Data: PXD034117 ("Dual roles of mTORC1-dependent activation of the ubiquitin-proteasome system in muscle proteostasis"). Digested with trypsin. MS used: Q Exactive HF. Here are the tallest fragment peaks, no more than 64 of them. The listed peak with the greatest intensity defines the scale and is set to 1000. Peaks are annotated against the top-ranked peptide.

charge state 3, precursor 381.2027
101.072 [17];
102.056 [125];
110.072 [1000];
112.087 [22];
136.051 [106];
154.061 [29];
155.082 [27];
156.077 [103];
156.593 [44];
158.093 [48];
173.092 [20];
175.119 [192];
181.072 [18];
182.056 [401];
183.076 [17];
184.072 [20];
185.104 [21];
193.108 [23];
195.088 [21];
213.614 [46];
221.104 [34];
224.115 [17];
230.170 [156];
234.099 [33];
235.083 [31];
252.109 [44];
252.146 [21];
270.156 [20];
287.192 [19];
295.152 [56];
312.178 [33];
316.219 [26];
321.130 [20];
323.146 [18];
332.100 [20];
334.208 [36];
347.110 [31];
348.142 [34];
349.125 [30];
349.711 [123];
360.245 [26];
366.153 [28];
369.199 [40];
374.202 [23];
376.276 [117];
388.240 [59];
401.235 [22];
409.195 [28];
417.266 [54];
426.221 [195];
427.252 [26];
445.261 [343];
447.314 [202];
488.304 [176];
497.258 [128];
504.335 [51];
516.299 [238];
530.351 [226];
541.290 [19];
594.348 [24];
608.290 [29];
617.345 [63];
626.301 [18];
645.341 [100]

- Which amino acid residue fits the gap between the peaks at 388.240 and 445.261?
  Gap of 57.021 observed, consistent with residue mass 57.021 for glycine (G).

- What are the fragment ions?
  175.119 y1 +R, 312.178 y2 +H, 156.593 y2++, 369.199 y3 +G, 185.104 y3++, 426.221 y4 +G, 213.614 y4++, 497.258 y5 +A, 626.301 y6 +E, 287.192 b1 +(tmt)-G, 388.240 b2 +T, 445.261 b3 +G, 516.299 b4 +A, 645.341 b5 +E, 158.093 y1-NH3, 295.152 y2-NH3, 409.195 y4-NH3, 608.290 y6-H2O, 427.252 b3-H2O, 360.245 a2, 417.266 a3, 488.304 a4, 617.345 a5, 195.088 int GH, 252.109 int GGH, 323.146 int AGGH, 102.056 immonium E, 110.072 immonium H, 112.087 immonium R-NH3, 230.170 cleaved tag

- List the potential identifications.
  (tmt)-GTGAEAGGHR - high

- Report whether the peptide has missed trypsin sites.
  No missed sites.

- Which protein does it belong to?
  Papilin (Papln, Q9EPX2), residues 1021 to 1030.

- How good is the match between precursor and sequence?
  theoretical_mz=381.2019; error=+2.1 ppm.

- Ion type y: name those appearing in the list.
  y1, y2, y3, y4, y5 and y6.